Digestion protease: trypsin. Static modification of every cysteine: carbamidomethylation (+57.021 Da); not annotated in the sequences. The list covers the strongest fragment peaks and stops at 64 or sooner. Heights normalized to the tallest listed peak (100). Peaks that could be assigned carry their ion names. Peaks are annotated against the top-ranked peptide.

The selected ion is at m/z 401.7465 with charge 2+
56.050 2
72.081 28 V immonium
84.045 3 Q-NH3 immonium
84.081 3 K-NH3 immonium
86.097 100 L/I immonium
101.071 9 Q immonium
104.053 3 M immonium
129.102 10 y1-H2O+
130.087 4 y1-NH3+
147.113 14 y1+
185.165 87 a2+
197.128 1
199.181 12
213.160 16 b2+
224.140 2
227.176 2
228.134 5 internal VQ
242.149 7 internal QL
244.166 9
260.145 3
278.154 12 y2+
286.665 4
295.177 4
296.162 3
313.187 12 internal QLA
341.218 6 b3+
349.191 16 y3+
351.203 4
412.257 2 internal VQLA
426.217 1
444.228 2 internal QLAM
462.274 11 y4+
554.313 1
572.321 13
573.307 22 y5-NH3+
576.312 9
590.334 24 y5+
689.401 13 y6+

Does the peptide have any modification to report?
The answer is no.

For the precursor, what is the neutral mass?
801.478 Da, which is the difference m/z − 1.00728 multiplied by 2.

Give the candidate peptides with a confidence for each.
LVQLAMK (confidence 0.99)

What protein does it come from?
Nucleotide exchange factor Fes1 domain-containing protein (SMACR_04417, A0A8S8ZNA8), residues 167 to 173.